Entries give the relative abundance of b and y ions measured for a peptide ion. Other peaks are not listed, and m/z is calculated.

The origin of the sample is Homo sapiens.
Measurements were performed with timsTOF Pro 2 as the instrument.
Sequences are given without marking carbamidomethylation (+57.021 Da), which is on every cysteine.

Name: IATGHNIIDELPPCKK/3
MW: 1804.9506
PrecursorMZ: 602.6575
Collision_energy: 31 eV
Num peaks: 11
315.176 714 y5++
532.291 500 y4+
594.299 428 b6+
629.344 999 y5+
707.383 642 b7+
742.428 410 y6+
871.471 196 y7+
935.495 606 b9+
986.498 178 y8+
1064.537 464 b10+
1099.582 196 y9+

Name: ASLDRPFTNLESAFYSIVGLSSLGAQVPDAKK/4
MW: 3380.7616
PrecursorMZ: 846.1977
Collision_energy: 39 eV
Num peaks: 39
346.245 196 y3+
444.732 654 b8++
501.754 103 b9++
543.289 971 b5+
557.317 411 y11++
558.296 999 b10++
558.325 476 y5+
600.833 430 y12++
622.817 131 b11++
657.375 355 y13++
657.393 280 y6+
666.333 196 b12++
685.886 290 y14++
735.420 355 y15++
775.386 364 b14++
785.452 336 y7+
787.410 103 b7+
791.962 532 y16++
835.478 532 y17++
856.489 93 y8+
888.457 364 b8+
913.510 514 y9+
917.009 439 y18++
990.544 290 y19++
1002.500 644 b9+
1026.594 318 y10+
1069.578 103 y21++
1091.563 635 b20++
1113.626 327 y11+
1115.584 93 b10+
1134.099 345 y22++
1135.079 355 b21++
1200.658 233 y12+
1244.627 93 b11+
1313.742 205 y13+
1331.659 532 b12+
1370.764 476 y14+
1402.696 205 b13+
1469.832 383 y15+

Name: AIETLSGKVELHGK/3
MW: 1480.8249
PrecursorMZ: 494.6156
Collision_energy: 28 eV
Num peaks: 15
204.134 193 y2+
341.193 282 y3+
434.256 161 y8++
454.277 234 y4+
477.772 999 y9++
534.314 234 y10++
583.320 524 y5+
584.838 362 y11++
649.359 242 y12++
682.388 403 y6+
705.901 258 y13++
867.505 427 y8+
899.520 81 b9+
954.537 322 y9+
1168.668 274 y11+

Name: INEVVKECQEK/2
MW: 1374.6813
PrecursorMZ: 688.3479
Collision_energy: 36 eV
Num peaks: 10
276.155 99 y2+
357.177 514 b3+
456.245 396 b4+
564.245 277 y4+
693.287 613 y5+
821.382 99 y6+
920.451 109 y7+
1019.519 247 y8+
1148.562 999 y9+
1262.604 257 y10+

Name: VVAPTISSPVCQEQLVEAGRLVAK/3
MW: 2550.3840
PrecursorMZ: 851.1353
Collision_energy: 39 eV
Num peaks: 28
199.144 628 b2+
270.181 451 b3+
468.282 477 b5+
471.790 141 y9++
528.332 460 y10++
581.366 195 b6+
586.404 557 y5+
643.425 619 y6+
656.883 186 y12++
668.398 133 b7+
714.462 88 y7+
755.430 97 b8+
800.927 442 y14++
843.505 265 y8+
850.462 106 y15++
852.483 186 b9+
898.988 999 y16++
942.504 115 y17++
942.573 203 y9+
986.020 292 y18++
1042.562 97 y19++
1055.657 416 y10+
1093.086 248 y20++
1141.612 477 y21++
1177.131 230 y22++
1226.665 88 y23++
1312.758 88 y12+
1600.848 186 y14+